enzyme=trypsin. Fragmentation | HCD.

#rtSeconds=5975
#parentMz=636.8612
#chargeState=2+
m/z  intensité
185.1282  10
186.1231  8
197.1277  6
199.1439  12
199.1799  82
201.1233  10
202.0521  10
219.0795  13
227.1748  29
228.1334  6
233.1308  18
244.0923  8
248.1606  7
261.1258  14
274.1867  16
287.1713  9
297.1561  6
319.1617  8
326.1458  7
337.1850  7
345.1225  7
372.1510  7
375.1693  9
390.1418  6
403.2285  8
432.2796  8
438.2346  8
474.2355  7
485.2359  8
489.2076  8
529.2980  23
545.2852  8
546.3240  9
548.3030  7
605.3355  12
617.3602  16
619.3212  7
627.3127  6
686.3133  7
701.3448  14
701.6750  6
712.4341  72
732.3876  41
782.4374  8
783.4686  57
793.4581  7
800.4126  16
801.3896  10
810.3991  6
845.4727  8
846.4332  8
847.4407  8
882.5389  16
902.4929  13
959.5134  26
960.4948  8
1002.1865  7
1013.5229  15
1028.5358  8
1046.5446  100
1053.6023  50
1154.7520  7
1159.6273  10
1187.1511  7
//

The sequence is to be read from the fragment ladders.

A precursor at m/z 636.8612 with charge 2+ means a neutral mass of 1271.708 Da.

y series from the C-terminal end, starting value H2O + H+ (19.018):
y2 248.1606: +229.1428 = a gap that could be K + T
y4 432.2796: +184.1190 = a gap that could be A + L/I
y5 546.3240: +114.0444 = N
y6 617.3602: +71.0362 = A
y7 732.3876: +115.0274 = D
y8 845.4727: +113.0851 = L/I
y9 902.4929: +57.0202 = G
y10 959.5134: +57.0205 = G
y11 1046.5446: +87.0312 = S
y12 1159.6273: +113.0827 = L/I
From the final y ion to the whole peptide (MH+): 113.09 = L/I

What the steps support is LLSGGLDAN{184.1190}{229.1428}; they leave the rest open. Mass does not tell L from I, so L stands for either.

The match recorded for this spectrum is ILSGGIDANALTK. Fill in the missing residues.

The gap of 184.1190 is AL, calculated 184.121.
The gap of 229.1428 is TK, calculated 229.143.
Total: 1271.709 Da calculated, 1271.708 Da from the precursor.

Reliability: 0.99
Peaks accounted for:
248.1606: y2+
432.2796: y4+
546.3240: y5+
617.3602: y6+
732.3876: y7+
845.4727: y8+
902.4929: y9+
959.5134: y10+
1046.5446: y11+
1159.6273: y12+
227.1748: b2+
529.2980: y5-NH3+
1028.5358: y11-H2O+
199.1799: a2+
228.1334: internal GGI
372.1510: internal DANA